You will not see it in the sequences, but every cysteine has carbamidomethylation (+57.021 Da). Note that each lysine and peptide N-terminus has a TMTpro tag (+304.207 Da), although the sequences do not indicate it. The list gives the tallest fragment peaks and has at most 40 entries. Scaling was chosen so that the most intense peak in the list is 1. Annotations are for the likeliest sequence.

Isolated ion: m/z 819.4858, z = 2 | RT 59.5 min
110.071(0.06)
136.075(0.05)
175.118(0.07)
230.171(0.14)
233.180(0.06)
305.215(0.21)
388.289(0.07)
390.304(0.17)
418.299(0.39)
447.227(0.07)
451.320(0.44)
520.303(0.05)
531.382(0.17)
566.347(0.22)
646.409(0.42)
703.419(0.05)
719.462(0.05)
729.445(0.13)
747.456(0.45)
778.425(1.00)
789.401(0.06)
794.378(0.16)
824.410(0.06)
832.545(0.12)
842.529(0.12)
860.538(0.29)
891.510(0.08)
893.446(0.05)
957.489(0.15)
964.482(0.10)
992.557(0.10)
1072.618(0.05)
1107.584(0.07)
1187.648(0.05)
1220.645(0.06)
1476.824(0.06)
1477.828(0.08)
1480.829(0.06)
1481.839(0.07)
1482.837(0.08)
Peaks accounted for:
y1 +K 451.320
y2 +D 566.347
y4 +PD 778.425
y5 +I 891.510
y6 +T 992.557
y7 +D 1107.584
b1 +L 418.299
b2 +I 531.382
b3 +D 646.409
b4 +T 747.456
b5 +I 860.538
b7 +PD 1072.618
b8 +D 1187.648
b4-H2O 729.445
b5-H2O 842.529
a1 390.304
a4 719.462
a5 832.545
whole tag 305.215
ID: LIDTIPDDK
Confidence: confident
Chemical formula: C61[13C]14H126N12[15N]4O23
Calculated monoisotopic mass: 1636.9533 Da
Precursor mass error: +2.3 ppm
Bonds covered: 7 of 8
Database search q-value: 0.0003
Protein: RecQ-like DNA helicase BLM (BLM, P54132)
Protein positions: 382-390
Taxon: Homo sapiens

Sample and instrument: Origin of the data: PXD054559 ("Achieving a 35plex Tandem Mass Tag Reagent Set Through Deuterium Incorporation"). The analysed material came from Homo sapiens. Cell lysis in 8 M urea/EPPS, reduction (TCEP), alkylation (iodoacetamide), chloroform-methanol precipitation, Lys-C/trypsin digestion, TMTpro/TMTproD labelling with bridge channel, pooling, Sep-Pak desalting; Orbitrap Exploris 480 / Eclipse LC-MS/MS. Recorded for this sample: material: cells. Proteolysis: trypsin. The fragments were produced by HCD.